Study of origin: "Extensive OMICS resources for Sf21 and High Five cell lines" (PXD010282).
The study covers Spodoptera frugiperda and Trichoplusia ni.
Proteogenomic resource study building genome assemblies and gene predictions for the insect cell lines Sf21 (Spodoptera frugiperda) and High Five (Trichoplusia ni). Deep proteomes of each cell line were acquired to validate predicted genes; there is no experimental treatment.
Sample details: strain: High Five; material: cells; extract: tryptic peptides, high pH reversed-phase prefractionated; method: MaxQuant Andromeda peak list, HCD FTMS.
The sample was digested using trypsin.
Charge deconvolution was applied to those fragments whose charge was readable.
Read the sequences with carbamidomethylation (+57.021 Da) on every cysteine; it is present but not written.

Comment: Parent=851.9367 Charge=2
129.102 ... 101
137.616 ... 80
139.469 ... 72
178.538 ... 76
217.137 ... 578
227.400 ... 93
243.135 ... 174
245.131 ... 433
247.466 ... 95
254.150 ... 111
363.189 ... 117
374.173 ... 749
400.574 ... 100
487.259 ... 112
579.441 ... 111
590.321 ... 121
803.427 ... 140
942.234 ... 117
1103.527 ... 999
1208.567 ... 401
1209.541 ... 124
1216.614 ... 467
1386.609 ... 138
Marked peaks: y3 = 363.189; y5 = 590.321; y7 = 803.427; y10 = 1103.527; y11 = 1216.614; b2 = 245.131; b3 = 374.173; b4 = 487.259; y1-H2O = 129.102; a2 = 217.137; internal LE = 243.135
ID: MLEIIGNENVNLSEK - 0.99
Modifications: none
Precursor error: -1.1 ppm
Bond coverage: 7 of 14
Measured neutral mass: 1701.859 Da
Residues the ladder does not order: M1-L2, G6-E8, N9-V10, N11-L12, S13-K15